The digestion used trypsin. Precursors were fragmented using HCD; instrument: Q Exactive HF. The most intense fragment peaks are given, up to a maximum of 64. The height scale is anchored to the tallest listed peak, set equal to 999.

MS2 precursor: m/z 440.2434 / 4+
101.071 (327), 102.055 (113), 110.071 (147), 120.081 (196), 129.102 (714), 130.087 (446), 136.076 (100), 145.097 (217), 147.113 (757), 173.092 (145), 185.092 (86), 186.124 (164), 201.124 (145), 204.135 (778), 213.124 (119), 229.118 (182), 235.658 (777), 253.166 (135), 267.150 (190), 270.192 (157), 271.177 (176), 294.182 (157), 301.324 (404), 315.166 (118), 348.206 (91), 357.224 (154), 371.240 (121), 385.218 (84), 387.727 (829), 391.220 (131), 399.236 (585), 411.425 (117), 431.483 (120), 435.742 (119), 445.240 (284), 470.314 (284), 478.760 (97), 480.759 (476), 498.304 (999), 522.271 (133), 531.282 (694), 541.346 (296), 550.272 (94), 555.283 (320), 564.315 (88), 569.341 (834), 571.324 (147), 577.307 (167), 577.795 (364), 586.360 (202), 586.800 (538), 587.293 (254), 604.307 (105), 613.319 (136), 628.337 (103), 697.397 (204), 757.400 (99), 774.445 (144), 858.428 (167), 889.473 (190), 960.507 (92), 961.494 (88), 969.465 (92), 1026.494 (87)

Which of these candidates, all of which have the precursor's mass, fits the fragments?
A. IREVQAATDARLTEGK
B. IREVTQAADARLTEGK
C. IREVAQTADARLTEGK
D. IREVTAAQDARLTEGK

C

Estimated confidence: 0.99
Fragment annotation: immonium Q 101.07 | immonium E 102.06 | y1-H2O 129.10 | y1-NH3 130.09 | int TA-CO 145.10 | y1 147.11 | int TA 173.09 | y2-H2O 186.12 | int EV-CO 201.12 | y2 204.14 | int EV 229.12 | b2-NH3 253.17 | b2 270.19 | y3-H2O 315.17 | a3 371.24 | int REV 385.22 | y7 2+ 387.73 | b3 399.24 | precursor-H2O 4+ 435.74 | y8 2+ 445.24 | y9 2+ 480.76 | b4 498.30 | y10 2+ 531.28 | a5 541.35 | b5 569.34 | y11-NH3 2+ 586.80 | b6 697.40 | y7 774.45 | y8 889.47 | y9 960.51